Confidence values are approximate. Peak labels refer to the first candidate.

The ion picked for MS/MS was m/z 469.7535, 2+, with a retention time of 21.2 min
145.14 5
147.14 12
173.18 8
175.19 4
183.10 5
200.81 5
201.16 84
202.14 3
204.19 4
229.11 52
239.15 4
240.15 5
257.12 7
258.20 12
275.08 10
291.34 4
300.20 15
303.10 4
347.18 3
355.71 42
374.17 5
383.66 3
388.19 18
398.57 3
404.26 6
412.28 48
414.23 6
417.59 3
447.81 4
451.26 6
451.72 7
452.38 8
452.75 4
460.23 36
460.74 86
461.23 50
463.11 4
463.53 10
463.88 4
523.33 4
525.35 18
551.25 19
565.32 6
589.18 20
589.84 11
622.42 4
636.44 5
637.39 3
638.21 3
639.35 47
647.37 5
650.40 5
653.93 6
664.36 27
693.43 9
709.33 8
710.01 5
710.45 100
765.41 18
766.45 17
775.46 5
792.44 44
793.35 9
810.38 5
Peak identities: 147.14 -> y1 +K, 275.08 -> y2 +Q, 388.19 -> y3 +L, 525.35 -> y4 +H, 639.35 -> y5 +N, 710.45 -> y6 +A, 355.71 -> y6^2, 412.28 -> y7^2 +L, 229.11 -> b2 +DL, 300.20 -> b3 +A, 414.23 -> b4 +N, 551.25 -> b5 +H, 664.36 -> b6 +L, 792.44 -> b7 +Q, 258.20 -> y2-17, 622.42 -> y5-17, 693.43 -> y6-17, 647.37 -> b6-17, 775.46 -> b7-17, 201.16 -> a2, 460.74 -> precursor-18^2, 793.35 -> b7+i
Top hit: DLANHLQK
Match probability: 99%
Backbone bonds with an ion: 7 of 7
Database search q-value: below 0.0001
Species: Prymnesium parvum
Precursor neutral mass: 937.492 Da

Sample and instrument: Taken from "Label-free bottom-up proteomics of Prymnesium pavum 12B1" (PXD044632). The sample is from Prymnesium parvum. For digestion, trypsin was used. Mass spectrometer Orbitrap Fusion, fragmentation CID. The fragment scans are low resolution (about ±0.5 m/z).